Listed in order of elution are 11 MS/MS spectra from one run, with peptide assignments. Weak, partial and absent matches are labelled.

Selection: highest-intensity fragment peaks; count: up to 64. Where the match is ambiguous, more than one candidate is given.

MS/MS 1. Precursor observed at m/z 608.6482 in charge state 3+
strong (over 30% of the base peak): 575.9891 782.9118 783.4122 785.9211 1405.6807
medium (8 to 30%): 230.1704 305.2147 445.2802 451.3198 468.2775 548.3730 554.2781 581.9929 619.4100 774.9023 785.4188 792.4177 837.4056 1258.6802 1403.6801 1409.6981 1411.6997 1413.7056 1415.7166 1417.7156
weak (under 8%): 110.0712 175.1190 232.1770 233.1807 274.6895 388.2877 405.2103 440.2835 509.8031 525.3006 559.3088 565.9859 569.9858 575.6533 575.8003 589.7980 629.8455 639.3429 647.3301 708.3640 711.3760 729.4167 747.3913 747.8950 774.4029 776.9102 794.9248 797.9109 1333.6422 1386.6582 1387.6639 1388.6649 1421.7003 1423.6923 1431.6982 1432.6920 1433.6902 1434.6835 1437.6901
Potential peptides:
#1 [TMTpro]-YGGGS[Phospho]EGGRAPK[TMTpro] | 99%
Mods: a TMTpro tag on the N-terminus, phosphorylation on S5 and a TMTpro tag on K12
Share of listed intensity explained: 35%
Taxon: Homo sapiens
Cleavage: one end was not made by the enzyme
Identified fragments: 274.6895 y2++; 305.2147 intact tag; 440.2835 a1; 445.2802 y6++; 451.3198 y1; 468.2775 b1; 509.8031 y7++; 525.3006 b2; 548.3730 y2; 554.2781 b9-H3PO4++; 575.9891 precursor-H3PO4+++; 589.7980 b10-H3PO4++; 619.4100 y3; 629.8455 y11-H3PO4++; 639.3429 b4; 708.3640 b5-H3PO4; 837.4056 b6-H3PO4; 1258.6802 y11-H3PO4

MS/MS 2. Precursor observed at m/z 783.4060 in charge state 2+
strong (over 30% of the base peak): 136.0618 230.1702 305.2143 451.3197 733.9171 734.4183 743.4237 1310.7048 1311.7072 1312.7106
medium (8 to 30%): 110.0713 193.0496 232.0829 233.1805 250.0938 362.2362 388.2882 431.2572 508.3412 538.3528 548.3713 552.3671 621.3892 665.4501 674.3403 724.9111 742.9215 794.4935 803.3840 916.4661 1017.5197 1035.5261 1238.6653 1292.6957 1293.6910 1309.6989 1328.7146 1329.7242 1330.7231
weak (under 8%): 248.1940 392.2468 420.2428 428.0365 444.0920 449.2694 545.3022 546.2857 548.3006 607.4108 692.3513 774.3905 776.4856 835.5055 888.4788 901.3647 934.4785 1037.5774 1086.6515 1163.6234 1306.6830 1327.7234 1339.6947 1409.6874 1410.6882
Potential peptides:
#1 [TMTpro]-QDEGS[Phospho]LTK[TMTpro] | 98%
Mods: a TMTpro tag on the N-terminus, phosphorylation on S5 and a TMTpro tag on K8
Share of listed intensity explained: 26%
Taxon: Homo sapiens
Cleavage: one end was not made by the enzyme
Identified fragments: 305.2143 intact tag; 451.3197 y1; 548.3006 b2; 552.3671 y2; 665.4501 y3; 734.4183 precursor-H3PO4++; 803.3840 b5-H3PO4; 901.3647 b5; 916.4661 b6-H3PO4; 1017.5197 b7-H3PO4

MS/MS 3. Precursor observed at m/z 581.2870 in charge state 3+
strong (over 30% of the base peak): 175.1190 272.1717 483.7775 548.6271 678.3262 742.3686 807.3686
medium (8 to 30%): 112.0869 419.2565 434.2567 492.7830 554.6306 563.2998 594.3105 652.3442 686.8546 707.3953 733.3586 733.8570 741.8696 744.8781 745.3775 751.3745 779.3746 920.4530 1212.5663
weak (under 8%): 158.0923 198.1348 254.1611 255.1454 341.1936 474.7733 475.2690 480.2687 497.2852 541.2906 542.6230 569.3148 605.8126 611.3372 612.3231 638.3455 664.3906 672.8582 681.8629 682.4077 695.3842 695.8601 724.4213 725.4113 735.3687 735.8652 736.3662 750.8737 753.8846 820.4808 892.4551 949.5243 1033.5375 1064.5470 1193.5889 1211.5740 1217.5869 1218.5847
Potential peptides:
#1 [TMTpro]-EEDEILNRS[Phospho]PR | 99%
Mods: a TMTpro tag on the N-terminus and phosphorylation on S9
Share of listed intensity explained: 60%
Taxon: Homo sapiens
Cleavage: one end was not made by the enzyme
Identified fragments: 112.0869 immonium R-NH3; 158.0923 y1-NH3; 175.1190 y1; 254.1611 y2-H2O; 255.1454 y2-NH3; 272.1717 y2; 341.1936 y3-H3PO4; 419.2565 y7-H3PO4++; 434.2567 b1; 483.7775 y8-H3PO4++; 541.2906 y9-H3PO4++; 548.6271 precursor-H3PO4+++; 563.2998 b2; 605.8126 y10-H3PO4++; 611.3372 y5-H3PO4; 652.3442 b8++; 678.3262 b3; 686.8546 b9-H3PO4++; 724.4213 y6-H3PO4; 779.3746 a4; 807.3686 b4; 892.4551 a5; 920.4530 b5; 1033.5375 b6

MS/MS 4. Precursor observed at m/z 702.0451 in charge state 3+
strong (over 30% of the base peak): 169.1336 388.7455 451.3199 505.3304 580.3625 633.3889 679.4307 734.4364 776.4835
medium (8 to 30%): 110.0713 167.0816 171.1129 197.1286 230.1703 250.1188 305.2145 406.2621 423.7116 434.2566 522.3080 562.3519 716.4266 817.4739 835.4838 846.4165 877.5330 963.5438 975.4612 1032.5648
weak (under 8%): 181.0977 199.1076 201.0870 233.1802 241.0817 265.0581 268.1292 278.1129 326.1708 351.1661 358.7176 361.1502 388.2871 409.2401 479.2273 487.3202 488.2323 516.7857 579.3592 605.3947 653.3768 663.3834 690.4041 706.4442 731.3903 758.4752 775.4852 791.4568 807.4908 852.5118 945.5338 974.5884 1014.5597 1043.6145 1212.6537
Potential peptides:
#1 [TMTpro]-TVQTTQS[Phospho]PTPVEK[TMTpro] | 99%
Mods: a TMTpro tag on the N-terminus, phosphorylation on S7 and a TMTpro tag on K13
Share of listed intensity explained: 76%
Taxon: Homo sapiens
Cleavage: one end was not made by the enzyme
Identified fragments: 169.1336 int. PV-CO; 171.1129 int. PT-CO; 181.0977 int. PT-H2O; 197.1286 int. PV; 199.1076 int. PT; 265.0581 int. S[Phospho]P; 305.2145 intact tag; 326.1708 int. PVE; 388.7455 y4++; 406.2621 b1; 451.3199 y1; 487.3202 b2-H2O; 505.3304 b2; 522.3080 y7-H3PO4++; 562.3519 y2-H2O; 580.3625 y2; 605.3947 a3; 633.3889 b3; 679.4307 y3; 706.4442 a4; 716.4266 b4-H2O; 734.4364 b4; 758.4752 y4-H2O; 776.4835 y4; 807.4908 a5; 817.4739 b5-H2O; 835.4838 b5; 877.5330 y5; 945.5338 b6-H2O; 963.5438 b6; 974.5884 y6; 1032.5648 b7-H3PO4; 1043.6145 y7-H3PO4

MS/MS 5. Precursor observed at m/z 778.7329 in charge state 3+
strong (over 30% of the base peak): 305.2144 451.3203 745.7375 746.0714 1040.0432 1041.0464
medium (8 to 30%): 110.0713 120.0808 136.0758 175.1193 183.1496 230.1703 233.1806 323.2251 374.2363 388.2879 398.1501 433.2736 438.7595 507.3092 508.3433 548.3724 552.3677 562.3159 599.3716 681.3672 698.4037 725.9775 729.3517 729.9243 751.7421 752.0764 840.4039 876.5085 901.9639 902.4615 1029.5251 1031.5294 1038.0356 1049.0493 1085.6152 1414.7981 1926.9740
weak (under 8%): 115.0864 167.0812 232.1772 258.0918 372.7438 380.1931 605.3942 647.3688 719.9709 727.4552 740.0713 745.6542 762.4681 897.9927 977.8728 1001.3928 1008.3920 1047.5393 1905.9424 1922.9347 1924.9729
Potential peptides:
#1 [TMTpro]-QEYDES[Phospho]GPSIVHRK[TMTpro] via the M+1 peak | 80%
Identified fragments: 110.0713 immonium H; 136.0758 immonium Y; 305.2144 intact tag; 372.7438 y3++; 433.2736 b1; 451.3203 y1; 562.3159 b2; 599.3716 y8++; 698.4037 y10-H3PO4++; 727.4552 y3-NH3; 745.7375 precursor-H3PO4+++; 746.0714 precursor-H3PO4+++ M+1; 840.4039 b4; 901.9639 y13-H3PO4++; 902.4615 y13-H3PO4++ M+1

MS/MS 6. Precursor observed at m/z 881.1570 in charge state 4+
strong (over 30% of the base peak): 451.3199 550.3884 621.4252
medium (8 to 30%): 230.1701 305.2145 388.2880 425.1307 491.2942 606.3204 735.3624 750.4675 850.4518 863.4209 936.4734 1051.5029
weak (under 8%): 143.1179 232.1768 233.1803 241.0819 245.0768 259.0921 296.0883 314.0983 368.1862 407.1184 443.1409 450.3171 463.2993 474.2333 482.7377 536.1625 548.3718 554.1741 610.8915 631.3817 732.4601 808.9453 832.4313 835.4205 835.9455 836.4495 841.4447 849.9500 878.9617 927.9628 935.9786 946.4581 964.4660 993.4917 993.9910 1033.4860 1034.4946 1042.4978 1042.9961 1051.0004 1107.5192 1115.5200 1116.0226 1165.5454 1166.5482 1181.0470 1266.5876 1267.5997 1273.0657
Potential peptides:
#1 [TMTpro]-WDEQTSNTK[TMTpro]GDDDEES[Phospho]DEEAVK[TMTpro] via the M+2 peak | 99%
Mods: a TMTpro tag on the N-terminus, a TMTpro tag on K9, phosphorylation on S16 and a TMTpro tag on K22
Share of listed intensity explained: 78%
Taxon: Homo sapiens
Identified fragments: 241.0819 int. EE-H2O; 245.0768 int. DE; 259.0921 int. EE; 305.2145 intact tag; 451.3199 y1; 463.2993 a1; 491.2942 b1; 550.3884 y2; 606.3204 b2; 621.4252 y3; 732.4601 y4-H2O; 735.3624 b3; 750.4675 y4; 835.4205 a4; 841.4447 b9-NH3++; 849.9500 b9++; 850.4518 b9++ M+1; 863.4209 b4; 935.9786 b11++; 936.4734 a5; 946.4581 b5-H2O; 964.4660 b5; 993.4917 b12++; 993.9910 b12++ M+1; 1033.4860 b6-H2O; 1034.4946 b6-H2O M+1; 1042.4978 b13-NH3++; 1042.9961 b13-NH3++ M+1; 1051.0004 b13++; 1051.5029 b6; 1115.5200 b14++; 1116.0226 b14++ M+1; 1165.5454 b7; 1166.5482 b7 M+1; 1266.5876 b8; 1267.5997 b8 M+1

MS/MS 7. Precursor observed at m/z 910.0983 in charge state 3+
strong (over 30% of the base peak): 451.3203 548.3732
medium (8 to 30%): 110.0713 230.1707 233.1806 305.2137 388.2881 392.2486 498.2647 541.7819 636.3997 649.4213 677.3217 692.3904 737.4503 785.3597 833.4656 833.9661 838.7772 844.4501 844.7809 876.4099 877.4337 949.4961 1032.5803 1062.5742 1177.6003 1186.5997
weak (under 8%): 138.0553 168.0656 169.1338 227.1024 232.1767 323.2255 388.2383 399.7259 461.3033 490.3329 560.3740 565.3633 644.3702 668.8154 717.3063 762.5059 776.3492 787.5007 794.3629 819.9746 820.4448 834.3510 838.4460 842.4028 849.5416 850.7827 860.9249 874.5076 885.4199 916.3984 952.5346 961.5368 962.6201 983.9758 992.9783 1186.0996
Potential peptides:
#1 [TMTpro]-SYSRQS[Phospho]SSS[Phospho]DTDLSLTPK[TMTpro] via the M+1 peak | 40%
#2 [TMTpro]-SYSRQS[Phospho]SS[Phospho]SDTDLSLTPK[TMTpro] via the M+1 peak | 30%
#3 [TMTpro]-SYSRQS[Phospho]SSSDT[Phospho]DLSLTPK[TMTpro] via the M+1 peak | 15%
Same sequence; the site is what is uncertain.
Taxon: Homo sapiens
Identified fragments for the leading candidate: 305.2137 intact tag; 392.2486 b1; 399.7259 b4++; 451.3203 y1; 498.2647 b6-H3PO4++; 541.7819 b7-H3PO4++; 548.3732 y2; 649.4213 y3; 762.5059 y4; 834.3510 b12-H3PO4++; 849.5416 y5; 962.6201 y6

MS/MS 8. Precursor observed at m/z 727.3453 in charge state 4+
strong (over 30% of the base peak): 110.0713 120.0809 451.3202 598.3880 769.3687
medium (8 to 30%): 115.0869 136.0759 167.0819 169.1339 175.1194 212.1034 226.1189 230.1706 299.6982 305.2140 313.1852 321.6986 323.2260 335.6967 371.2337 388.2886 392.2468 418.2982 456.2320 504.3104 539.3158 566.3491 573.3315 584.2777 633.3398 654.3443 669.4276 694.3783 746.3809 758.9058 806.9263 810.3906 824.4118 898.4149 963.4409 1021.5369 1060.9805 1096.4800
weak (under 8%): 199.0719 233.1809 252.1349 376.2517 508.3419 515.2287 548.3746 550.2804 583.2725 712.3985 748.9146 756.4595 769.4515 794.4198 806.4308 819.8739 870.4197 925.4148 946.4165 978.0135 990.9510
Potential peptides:
#1 [TMTpro]-SFDDEES[Phospho]VDGNRPSSAASAFK[TMTpro] via the M+2 peak | 95%
Mods: a TMTpro tag on the N-terminus, phosphorylation on S7 and a TMTpro tag on K21
Share of listed intensity explained: 45%
Taxon: Homo sapiens
Identified fragments: 120.0809 immonium F; 299.6982 y2++; 305.2140 intact tag; 392.2468 b1; 451.3202 y1; 539.3158 b2; 598.3880 y2; 654.3443 b3; 669.4276 y3; 748.9146 y12++; 756.4595 y4; 769.3687 b4; 806.4308 y13++; 806.9263 y13++ M+1; 870.4197 a5; 898.4149 b5; 1096.4800 b7-H3PO4

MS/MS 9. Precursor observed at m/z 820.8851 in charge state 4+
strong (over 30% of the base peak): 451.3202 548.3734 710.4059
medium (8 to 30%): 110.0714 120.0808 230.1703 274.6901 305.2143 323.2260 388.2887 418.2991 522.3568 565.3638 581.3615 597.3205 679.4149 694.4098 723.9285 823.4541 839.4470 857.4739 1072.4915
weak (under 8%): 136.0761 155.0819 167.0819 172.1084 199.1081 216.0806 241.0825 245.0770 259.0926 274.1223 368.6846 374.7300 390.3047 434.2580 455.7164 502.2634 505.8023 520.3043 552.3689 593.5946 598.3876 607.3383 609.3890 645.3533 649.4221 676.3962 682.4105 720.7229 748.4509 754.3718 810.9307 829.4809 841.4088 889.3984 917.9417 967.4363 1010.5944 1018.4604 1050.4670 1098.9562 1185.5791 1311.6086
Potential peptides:
#1 [TMTpro]-TNSM[Oxidation]SSSGLGS[Phospho]PNRSS[Phospho]PSIIC[Carbamidomethyl]MPK[TMTpro] via the M+1 peak | 45%
#2 [TMTpro]-TNSM[Oxidation]SSSGLGSPNRS[Phospho]S[Phospho]PSIIC[Carbamidomethyl]MPK[TMTpro] via the M+1 peak | 10%
#3 [TMTpro]-TNSM[Oxidation]SSSGLGS[Phospho]PNRS[Phospho]SPSIIC[Carbamidomethyl]MPK[TMTpro] via the M+1 peak | 10%
#4 [TMTpro]-TNSM[Oxidation]SSSGLGS[Phospho]PNRSSPS[Phospho]IIC[Carbamidomethyl]MPK[TMTpro] via the M+1 peak | 10%
Same sequence; the site is what is uncertain.
Identified fragments for the leading candidate: 274.6901 y2++; 305.2143 intact tag; 451.3202 y1; 520.3043 b2; 548.3734 y2; 607.3383 b3; 679.4149 y3; 754.3718 b4; 839.4470 y4; 841.4088 b5; 1072.4915 b8; 1098.9562 b18-H2O++; 1185.5791 b9; 1311.6086 b11-H3PO4

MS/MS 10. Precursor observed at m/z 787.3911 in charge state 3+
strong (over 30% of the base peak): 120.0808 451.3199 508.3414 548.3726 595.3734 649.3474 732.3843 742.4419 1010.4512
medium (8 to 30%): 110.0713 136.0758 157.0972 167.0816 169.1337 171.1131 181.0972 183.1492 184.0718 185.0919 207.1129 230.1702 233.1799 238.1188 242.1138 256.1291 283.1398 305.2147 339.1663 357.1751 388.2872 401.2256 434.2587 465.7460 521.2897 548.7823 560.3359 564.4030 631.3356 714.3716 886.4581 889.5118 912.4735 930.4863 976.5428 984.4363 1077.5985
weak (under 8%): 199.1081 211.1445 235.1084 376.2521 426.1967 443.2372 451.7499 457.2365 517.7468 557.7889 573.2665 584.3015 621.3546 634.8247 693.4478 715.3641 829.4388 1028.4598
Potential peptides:
#1 [TMTpro]-ESQT[Phospho]PTPSATSFFSGK[TMTpro] | 98%
Mods: a TMTpro tag on the N-terminus, phosphorylation on T4 and a TMTpro tag on K16
Share of listed intensity explained: 66%
Taxon: Homo sapiens
Cleavage: one end was not made by the enzyme
Identified fragments: 120.0808 immonium F; 157.0972 int. PS-CO; 167.0816 int. PS-H2O; 171.1131 int. PT-CO; 181.0972 int. PT-H2O; 185.0919 int. PS; 199.1081 int. PT; 207.1129 int. SF-CO; 235.1084 int. SF; 238.1188 int. PSA-H2O; 256.1291 int. PSA; 305.2147 intact tag; 357.1751 int. TPSA; 434.2587 b1; 451.3199 y1; 508.3414 y2; 521.2897 b2; 595.3734 y3; 621.3546 a3; 631.3356 b3-H2O; 649.3474 b3; 732.3843 b4-H3PO4; 742.4419 y4; 829.4388 b5-H3PO4; 889.5118 y5; 930.4863 b6-H3PO4; 976.5428 y6; 1010.4512 b6-H2O; 1028.4598 b6; 1077.5985 y7

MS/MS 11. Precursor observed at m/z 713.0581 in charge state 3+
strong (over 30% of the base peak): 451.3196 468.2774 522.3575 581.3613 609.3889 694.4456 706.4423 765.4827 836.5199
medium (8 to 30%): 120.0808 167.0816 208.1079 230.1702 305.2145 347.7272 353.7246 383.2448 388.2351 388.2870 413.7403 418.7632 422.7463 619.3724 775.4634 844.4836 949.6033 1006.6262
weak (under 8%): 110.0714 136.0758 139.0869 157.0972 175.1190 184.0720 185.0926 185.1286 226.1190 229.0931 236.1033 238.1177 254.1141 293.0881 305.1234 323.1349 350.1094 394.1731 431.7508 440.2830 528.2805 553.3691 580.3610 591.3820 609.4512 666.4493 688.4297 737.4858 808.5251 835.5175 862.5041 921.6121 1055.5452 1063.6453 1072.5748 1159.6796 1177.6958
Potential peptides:
#1 [TMTpro]-YLLAALGGNSS[Phospho]PSAK[TMTpro] | 98%
Mods: a TMTpro tag on the N-terminus, phosphorylation on S11 and a TMTpro tag on K15
Share of listed intensity explained: 77%
Taxon: Homo sapiens
Cleavage: one end was not made by the enzyme
Identified fragments: 136.0758 immonium Y; 157.0972 int. PS-CO; 167.0816 int. PS-H2O; 185.0926 int. PS; 185.1286 int. LA; 229.0931 int. GGN; 305.2145 intact tag; 353.7246 y4++; 388.2351 y5-H3PO4++; 431.7508 y6-H3PO4++; 440.2830 a1; 451.3196 y1; 468.2774 b1; 522.3575 y2; 553.3691 a2; 581.3613 b2; 591.3820 y3-H2O; 609.3889 y3; 666.4493 a3; 688.4297 y4-H2O; 694.4456 b3; 706.4423 y4; 737.4858 a4; 765.4827 b4; 775.4634 y5-H3PO4; 808.5251 a5; 836.5199 b5; 921.6121 a6; 949.6033 b6; 1006.6262 b7; 1063.6453 b8; 1159.6796 b9-H2O; 1177.6958 b9

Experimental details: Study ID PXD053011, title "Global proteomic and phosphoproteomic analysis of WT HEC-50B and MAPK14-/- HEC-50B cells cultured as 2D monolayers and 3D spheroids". This sample is of Homo sapiens origin. enzyme=trypsin. Peptides were fragmented with HCD and the spectra were recorded on Orbitrap Exploris 480.